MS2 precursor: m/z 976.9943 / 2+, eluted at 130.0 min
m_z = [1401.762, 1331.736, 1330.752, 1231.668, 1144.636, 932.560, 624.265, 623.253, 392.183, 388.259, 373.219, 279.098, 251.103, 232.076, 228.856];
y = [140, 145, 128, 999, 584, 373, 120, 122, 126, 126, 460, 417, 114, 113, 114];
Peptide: DYLC(cam)AVSPDGLIYLPTR
Certainty: very high
Chemical formula: C88H137N21O27S
Theoretical neutral mass: 1951.9713 Da
Explained intensity: 88%
Backbone bonds with an ion: 8 of 16
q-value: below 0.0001
Protein: rRNA biogenesis protein RRP5 (let-716, Q18038)
Taxon: Caenorhabditis elegans
Assigned peaks:
232.076,internal C(cam)A
251.103,a2
279.098,b2
373.219,y3
392.183,b3
623.253,b5
932.560,y8
1144.636,y10
1231.668,y11
1330.752,y12
1401.762,y13

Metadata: The sample material stems from Caenorhabditis elegans. Sample details: material: whole animals, neuronal proteins labelled by TurboID; genotype: pan-neuronal pkc-1(A160E) gain of function; pan-neuronal TurboID; time: young adult; extract: streptavidin-enriched proteins, total peptides. Proteins were subjected to digestion with trypsin. Data were collected with HCD fragmentation on Q Exactive HF.